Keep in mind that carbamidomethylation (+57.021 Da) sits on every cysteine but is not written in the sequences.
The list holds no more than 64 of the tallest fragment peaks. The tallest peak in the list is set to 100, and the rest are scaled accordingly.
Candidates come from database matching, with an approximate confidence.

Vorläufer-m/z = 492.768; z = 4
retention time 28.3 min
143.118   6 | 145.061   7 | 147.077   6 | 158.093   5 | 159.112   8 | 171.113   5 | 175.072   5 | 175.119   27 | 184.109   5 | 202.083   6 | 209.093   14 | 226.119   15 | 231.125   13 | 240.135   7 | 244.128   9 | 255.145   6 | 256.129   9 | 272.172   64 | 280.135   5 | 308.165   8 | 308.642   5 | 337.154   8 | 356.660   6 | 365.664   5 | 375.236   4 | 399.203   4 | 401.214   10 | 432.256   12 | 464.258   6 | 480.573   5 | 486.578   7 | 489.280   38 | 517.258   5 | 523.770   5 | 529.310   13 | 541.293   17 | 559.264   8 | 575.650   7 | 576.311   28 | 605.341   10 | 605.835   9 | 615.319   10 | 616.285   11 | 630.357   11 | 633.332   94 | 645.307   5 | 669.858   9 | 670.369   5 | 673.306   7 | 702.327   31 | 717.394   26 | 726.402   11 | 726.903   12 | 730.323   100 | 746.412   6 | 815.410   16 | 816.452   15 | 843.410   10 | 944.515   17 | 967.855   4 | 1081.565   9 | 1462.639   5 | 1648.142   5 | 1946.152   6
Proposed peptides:
  DKSSVLEKHQVSTKEPR	0.99
Molecular formula: C83H142N26O29; Calculated mass: 1967.0436 Da; Cleavages seen: 13 of 16; Measured neutral mass: 1967.043 Da; Order not fixed by the main ion series: D1-K2, S3-V5
Assigned peaks:
175.119 y_1
272.172 y_2
401.214 y_3
529.310 y_4
717.394 y_6
816.452 y_7
944.515 y_8
1081.565 y_9
541.293 y_9(2+)
605.341 y_10(2+)
726.402 y_12(2+)
575.650 y_15(3+)
244.128 b_2
517.258 b_5
630.357 b_6
669.858 b_12(2+)
158.093 y_1-17
255.145 y_2-17
226.119 b_2-18
726.903 y_12(2+)+i

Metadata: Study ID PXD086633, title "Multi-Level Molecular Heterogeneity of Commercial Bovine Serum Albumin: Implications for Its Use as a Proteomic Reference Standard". Species: Bos taurus. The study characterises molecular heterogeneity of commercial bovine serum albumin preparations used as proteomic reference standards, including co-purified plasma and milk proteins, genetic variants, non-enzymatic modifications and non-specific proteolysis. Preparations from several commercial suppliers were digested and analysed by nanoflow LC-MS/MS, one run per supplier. Recorded for this sample: material: commercial serum albumin preparation; commercial source: Amersham/GE Healthcare; extract: reduced, carbamidomethylated, trypsin digest. Protein digestion was performed with trypsin. These are HCD spectra acquired on Q Exactive.